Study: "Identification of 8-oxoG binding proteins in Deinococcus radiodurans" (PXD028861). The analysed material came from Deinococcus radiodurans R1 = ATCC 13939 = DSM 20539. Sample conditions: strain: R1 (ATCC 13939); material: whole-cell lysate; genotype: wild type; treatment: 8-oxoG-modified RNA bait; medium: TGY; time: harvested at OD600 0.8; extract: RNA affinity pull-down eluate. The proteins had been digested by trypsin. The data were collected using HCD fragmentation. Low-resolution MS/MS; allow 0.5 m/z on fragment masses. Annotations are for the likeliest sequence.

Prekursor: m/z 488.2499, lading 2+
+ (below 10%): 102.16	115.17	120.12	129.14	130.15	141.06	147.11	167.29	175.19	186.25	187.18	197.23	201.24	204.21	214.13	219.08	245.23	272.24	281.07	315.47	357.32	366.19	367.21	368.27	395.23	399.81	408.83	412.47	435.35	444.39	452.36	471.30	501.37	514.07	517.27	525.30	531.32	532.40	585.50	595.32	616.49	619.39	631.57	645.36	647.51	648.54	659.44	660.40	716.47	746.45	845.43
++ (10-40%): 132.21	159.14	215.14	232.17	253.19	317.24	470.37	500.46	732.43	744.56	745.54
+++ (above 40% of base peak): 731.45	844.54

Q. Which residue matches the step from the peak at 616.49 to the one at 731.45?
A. The two peaks differ by 114.96; this matches aspartate (D), residue mass 115.03.

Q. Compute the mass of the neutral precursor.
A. Result 974.485 Da; calc: (m/z − 1.00728) × 2.

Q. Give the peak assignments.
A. 132.21 is y1; 204.21 is a2; 214.13 is b2-H2O; 215.14 is b2-NH3; 232.17 is b2; 245.23 is y2; 317.24 is a3; 366.19 is b6(2+); 501.37 is b4; 616.49 is b5; 731.45 is b6; 732.43 is b6+i; 744.56 is y6; 745.54 is y6+i; 844.54 is b7; 845.43 is b7+i

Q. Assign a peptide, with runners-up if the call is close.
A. AC[Carbamidomethyl]IRDDIL
Assignment confidence: 99%

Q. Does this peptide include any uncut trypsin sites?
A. 1 missed: after R4.

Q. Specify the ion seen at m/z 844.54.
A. For m/z 844.54, the assignment is b7: the first 7 residues (ACIRDDI), charge 1+.